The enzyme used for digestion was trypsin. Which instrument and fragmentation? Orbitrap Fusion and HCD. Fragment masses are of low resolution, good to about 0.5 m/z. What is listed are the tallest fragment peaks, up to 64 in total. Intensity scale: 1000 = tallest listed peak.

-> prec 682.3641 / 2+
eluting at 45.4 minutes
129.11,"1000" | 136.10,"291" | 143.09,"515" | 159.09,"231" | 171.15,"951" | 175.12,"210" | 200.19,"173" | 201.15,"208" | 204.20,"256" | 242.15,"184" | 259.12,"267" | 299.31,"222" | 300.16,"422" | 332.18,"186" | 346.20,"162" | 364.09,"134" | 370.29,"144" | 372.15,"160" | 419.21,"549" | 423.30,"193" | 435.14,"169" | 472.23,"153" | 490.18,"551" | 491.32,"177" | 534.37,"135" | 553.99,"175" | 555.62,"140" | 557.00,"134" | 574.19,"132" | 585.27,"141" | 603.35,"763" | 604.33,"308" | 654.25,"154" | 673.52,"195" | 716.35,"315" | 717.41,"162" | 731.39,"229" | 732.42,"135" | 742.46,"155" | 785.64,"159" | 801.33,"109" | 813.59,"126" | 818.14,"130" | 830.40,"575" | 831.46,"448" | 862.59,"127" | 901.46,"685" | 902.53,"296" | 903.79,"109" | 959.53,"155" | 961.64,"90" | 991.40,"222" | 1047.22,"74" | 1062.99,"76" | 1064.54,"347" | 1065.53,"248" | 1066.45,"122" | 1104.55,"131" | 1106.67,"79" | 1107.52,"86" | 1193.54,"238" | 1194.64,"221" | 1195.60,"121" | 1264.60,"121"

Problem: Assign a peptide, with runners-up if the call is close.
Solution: VAEYANLLASQGK
Assignment confidence: confident
Not ruled out: nothing close

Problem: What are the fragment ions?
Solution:
  129.11 y1-18
  136.10 imm. Y
  143.09 a2
  171.15 b2
  204.20 y2
  300.16 b3
  332.18 y3
  419.21 y4
  435.14 a4
  472.23 y5-18
  490.18 y5
  491.32 y5 13C
  534.37 b5
  585.27 y6-18
  603.35 y6
  604.33 y6 13C
  673.52 precursor-18^2
  716.35 y7
  717.41 y7 13C
  830.40 y8
  901.46 y9
  902.53 y9 13C
  1064.54 y10
  1065.53 y10 13C
  1193.54 y11
  1194.64 y11 13C
  1264.60 y12

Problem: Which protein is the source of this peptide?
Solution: Protein transport protein Sec31A (XELAEV_18037117mg, A0A974CBZ2), residues 749 to 761 (not unique: other genes encoding it, 1).